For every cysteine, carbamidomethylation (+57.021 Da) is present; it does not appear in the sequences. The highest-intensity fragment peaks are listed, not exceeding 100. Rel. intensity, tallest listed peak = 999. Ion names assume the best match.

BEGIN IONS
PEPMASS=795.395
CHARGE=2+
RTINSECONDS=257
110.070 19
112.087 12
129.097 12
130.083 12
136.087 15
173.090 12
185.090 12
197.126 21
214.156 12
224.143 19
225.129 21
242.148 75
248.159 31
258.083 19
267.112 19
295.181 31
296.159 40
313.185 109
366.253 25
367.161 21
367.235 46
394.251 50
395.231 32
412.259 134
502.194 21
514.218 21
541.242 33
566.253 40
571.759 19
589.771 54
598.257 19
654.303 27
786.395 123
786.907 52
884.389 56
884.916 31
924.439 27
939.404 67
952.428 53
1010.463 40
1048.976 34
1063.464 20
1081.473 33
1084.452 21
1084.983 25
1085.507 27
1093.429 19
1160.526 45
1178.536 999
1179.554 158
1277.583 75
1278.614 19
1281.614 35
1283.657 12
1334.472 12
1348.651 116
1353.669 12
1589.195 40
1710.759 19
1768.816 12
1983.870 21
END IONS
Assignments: y2 +TK at 248.159; y5 +CGT at 566.253; y9 at 952.428; y10 +E at 1081.473; y10(2+) at 541.242; y11 +P at 1178.536; y11(2+) at 589.771; y12 +V at 1277.583; y13 +A at 1348.651; b2 +QL at 242.148; b3 +A at 313.185; b4 +V at 412.259; y1-NH3 at 130.083; y10-H2O at 1063.464; y11-H2O at 1160.526; b2-H2O at 224.143; b3-H2O at 295.181; b3-NH3 at 296.159; b4-H2O at 394.251; b4-NH3 at 395.231; a2 at 214.156; precursor-H2O(2+) at 786.395; internal-VP at 197.126
Candidate sequences: {"QLAVPEGTEVCGTTK": "high, 99%"}
Theoretical neutral mass: 1588.7767 Da
Bonds covered: 7 of 14
Observed mass: 1588.775 Da
Order not shown by the fragments: Q1-L2, G7-V10, C11-T13, T14-K15

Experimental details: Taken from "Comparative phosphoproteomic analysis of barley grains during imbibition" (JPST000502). Sample conditions: organism: Hordeum vulgare; strain: Golden Promise; material: embryo; extract: phosphopeptide enrichment (HAMMOC, titania). Proteins were digested with trypsin. Instrument of acquisition: TripleTOF 5600.